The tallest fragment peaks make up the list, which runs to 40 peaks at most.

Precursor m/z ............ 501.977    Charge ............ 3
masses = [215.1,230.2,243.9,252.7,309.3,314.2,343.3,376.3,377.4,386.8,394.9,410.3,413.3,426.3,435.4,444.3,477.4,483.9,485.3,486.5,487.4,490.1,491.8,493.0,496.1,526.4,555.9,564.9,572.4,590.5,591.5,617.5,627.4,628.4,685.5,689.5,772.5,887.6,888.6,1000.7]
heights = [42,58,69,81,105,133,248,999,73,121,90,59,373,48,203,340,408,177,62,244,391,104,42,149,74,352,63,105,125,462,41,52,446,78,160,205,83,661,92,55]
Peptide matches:
  (tmt)-TIQISDIQK(tmt) [very high, 99%]
Theoretical neutral mass: 1502.9074 Da
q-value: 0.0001
Neutral mass: 1502.909 Da
Stretches of unproven order: T1-Q3
Matched peaks: 376.3 = y1 | 887.6 = b6 | 487.4 = y2-NH3 | 444.3 = b2 or b6^2 | 343.3 = b4^2 | 435.4 = b6-H2O^2 | 685.5 = b4 | 572.4 = b3 | 386.8 = b5^2 | 309.3 = y3^2 | 564.9 = b8^2 | 888.6 = b6 isotope | 772.5 = b5 | 252.7 = y2^2 | 496.1 = parent-H2O^3 | 377.4 = y1 isotope | 555.9 = b8-H2O^2 | 410.3 = y5^2 | 1000.7 = b7 | 617.5 = y3 | 426.3 = b2-H2O | 491.8 = b7-H2O^2

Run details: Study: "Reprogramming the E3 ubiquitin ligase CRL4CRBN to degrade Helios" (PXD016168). Sample source (organism): Homo sapiens. Sample conditions: run type: fraction series; strain: Jurkat; material: cells; health: T-cell acute lymphoblastic leukemia cell line; time: 4 hours; tmt channels: vehicle (DMSO) x3, ALV1 1 µM, ALV2 1 µM; fraction: 19. The protease here was trypsin. Instrument and fragmentation method: Orbitrap Fusion Lumos, CID. The fragment scans are low resolution (about ±0.5 m/z).